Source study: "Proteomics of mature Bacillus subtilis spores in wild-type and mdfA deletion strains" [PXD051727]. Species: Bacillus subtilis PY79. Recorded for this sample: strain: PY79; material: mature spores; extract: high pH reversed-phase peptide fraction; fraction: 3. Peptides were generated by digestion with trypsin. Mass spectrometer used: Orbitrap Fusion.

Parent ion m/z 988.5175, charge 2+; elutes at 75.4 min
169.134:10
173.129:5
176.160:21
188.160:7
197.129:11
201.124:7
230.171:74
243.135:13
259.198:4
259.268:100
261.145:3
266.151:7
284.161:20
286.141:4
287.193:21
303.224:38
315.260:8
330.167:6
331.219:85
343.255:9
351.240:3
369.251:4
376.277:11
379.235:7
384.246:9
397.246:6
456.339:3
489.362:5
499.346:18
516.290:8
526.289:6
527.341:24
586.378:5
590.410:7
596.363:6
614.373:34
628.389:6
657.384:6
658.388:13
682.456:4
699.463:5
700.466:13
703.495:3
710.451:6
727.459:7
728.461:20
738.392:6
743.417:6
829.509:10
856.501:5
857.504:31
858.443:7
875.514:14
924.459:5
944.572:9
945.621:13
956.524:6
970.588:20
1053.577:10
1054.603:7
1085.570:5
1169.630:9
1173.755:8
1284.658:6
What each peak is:
343.26 → b1 +[+229.1629]-I
456.34 → b2 +L
628.39 → b4 +GD
743.42 → b5 +N[+0.9840]
858.44 → b6 +D
1085.57 → b8 +IN
1054.60 → y10-CH4SO
1169.63 → y11-CH4SO
1284.66 → y12-CH4SO
315.26 → a1
956.52 → precursor-CH4SO++
230.17 → tag ion
Plausible peptides: {"[+229.1629]-ILGDN[+0.9840]DINIATM[+15.9949]QVGR": "40%", "other": "60%"}